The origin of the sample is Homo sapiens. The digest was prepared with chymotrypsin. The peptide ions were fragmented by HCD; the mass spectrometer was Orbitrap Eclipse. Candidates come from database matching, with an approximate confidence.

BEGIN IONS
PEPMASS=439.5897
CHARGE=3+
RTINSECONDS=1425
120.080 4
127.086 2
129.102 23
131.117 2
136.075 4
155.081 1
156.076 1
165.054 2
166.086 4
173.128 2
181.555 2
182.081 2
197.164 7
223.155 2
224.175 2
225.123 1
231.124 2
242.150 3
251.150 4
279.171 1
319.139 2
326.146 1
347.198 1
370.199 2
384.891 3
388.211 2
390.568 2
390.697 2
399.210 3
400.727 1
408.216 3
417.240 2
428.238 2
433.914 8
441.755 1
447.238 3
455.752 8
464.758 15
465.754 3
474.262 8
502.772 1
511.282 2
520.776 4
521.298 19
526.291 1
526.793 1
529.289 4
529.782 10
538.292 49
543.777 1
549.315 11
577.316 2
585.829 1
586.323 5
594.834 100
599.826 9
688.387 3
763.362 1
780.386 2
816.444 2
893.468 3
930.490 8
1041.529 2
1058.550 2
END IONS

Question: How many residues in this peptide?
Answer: The peptide is 11 residues long.

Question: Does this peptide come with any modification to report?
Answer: No, nothing to report.

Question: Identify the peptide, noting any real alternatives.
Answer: KLQNQRGGRIF, 99%

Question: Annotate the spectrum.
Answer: y1 at 166.086, y2 at 279.171, y5 at 549.315, y7++ at 417.240, y8++ at 474.262, y9++ at 538.292, y10++ at 594.834, y6-NH3 at 688.387, y7-NH3 at 816.444, y8-NH3 at 930.490, y8-NH3++ at 465.754, y9-NH3 at 1058.550, y9-NH3++ at 529.782, y10-NH3++ at 586.323, b2-H2O at 224.175, b9-NH3++ at 511.282, prec-NH3+++ at 433.914, LQ internal at 242.150, NQR internal at 399.210, imm(F) at 120.080

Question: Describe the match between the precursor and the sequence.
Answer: Theoretical m/z = 439.5897, thus error = 0.0 ppm.

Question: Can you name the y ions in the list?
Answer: y1, y2, y5, y7, y8, y9 and y10.